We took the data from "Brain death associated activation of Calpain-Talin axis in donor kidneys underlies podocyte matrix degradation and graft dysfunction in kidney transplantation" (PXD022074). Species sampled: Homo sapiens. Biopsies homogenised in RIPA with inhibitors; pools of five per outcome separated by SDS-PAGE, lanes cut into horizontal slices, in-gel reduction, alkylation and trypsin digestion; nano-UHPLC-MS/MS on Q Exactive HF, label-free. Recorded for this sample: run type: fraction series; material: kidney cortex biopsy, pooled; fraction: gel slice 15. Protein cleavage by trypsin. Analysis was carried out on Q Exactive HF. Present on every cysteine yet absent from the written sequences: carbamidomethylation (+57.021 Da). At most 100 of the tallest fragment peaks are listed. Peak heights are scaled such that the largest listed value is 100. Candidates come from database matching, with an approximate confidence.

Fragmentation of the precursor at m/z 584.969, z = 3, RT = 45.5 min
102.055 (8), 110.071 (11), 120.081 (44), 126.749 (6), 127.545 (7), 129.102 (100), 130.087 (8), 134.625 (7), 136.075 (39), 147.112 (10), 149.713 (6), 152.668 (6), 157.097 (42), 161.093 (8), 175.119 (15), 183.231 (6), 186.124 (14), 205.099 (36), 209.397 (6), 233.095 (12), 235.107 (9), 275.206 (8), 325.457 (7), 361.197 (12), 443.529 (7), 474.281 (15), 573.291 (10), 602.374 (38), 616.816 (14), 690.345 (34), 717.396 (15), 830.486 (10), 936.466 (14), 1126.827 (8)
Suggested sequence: TSGKFSGEELDKLWR
Certainty: secure, 99%
Lower-ranked matches: -
Cleavages seen: 8 of 14
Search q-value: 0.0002
Precursor neutral mass: 1751.885 Da
Annotated peaks:
y1 175.119
y2 361.197
y3 474.281
y4 602.374
y5 717.396
y6 830.486
y10 2+ 616.816
y11 2+ 690.345
a2 161.093
E immonium 102.055
F immonium 120.081